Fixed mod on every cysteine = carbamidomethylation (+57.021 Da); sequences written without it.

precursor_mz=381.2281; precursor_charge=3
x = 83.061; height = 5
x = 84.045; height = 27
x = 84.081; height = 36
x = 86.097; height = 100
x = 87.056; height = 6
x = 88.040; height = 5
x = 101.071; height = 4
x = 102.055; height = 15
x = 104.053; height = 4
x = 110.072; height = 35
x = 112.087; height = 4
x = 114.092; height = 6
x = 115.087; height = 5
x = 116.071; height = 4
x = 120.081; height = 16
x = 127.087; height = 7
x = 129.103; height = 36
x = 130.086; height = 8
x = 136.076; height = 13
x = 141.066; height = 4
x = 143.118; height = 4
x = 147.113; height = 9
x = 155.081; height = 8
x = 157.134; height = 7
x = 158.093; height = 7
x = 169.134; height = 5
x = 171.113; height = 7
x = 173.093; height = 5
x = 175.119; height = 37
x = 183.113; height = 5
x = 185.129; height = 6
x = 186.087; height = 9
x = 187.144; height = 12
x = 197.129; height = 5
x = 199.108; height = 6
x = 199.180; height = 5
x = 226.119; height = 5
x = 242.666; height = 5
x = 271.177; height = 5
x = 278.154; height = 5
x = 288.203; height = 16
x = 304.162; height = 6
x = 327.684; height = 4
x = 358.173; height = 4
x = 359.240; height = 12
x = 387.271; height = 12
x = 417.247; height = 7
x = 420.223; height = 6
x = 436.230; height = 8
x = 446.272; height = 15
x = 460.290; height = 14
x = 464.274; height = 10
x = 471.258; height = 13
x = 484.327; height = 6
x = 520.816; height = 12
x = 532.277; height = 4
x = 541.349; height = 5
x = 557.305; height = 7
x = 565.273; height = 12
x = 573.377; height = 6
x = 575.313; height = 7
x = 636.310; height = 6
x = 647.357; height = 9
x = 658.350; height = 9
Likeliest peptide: TLRTEGPVIR, 99%
Molecular formula: C49H88N16O15; Precursor error: +0.8 ppm; Explained intensity: 41%; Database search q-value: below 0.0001; Organism: Homo sapiens; Precursor neutral mass: 1140.662 Da; Stretches of unproven order: R3-E5
Matched peaks:
84.045: Imm-E-H2O
86.097: Imm-L/I
102.055: Imm-E
112.087: Imm-R-NH3
158.093: y(1)-NH3
175.119: y(1)
187.144: a(2)
197.129: b(2)-H2O
242.666: y(4)++
271.177: y(5)++
288.203: y(2)
387.271: y(3)
464.274: y(8)++
484.327: y(4)
520.816: y(9)++
541.349: y(5)
658.350: b(6)

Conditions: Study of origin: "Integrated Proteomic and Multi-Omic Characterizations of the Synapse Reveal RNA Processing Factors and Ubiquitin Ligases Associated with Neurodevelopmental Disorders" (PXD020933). Organisms in this study: Homo sapiens and Mus musculus. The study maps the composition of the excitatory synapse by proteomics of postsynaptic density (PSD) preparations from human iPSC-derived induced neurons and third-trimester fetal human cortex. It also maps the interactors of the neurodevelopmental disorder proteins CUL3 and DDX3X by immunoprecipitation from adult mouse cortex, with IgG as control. PSD fractionation (sucrose/Triton/deoxycholate) or antibody immunoprecipitation from cortex lysate; SDS-PAGE, gel slices trypsin-digested, peptides extracted, stage-tip desalting; nanoLC (EASY-nLC1200) on Q Exactive Plus Orbitrap. The sample: strain: hiPSC-derived induced neurons; material: induced neurons; time: 3 weeks; extract: postsynaptic density fraction. Digestion: trypsin. Fragmented by HCD.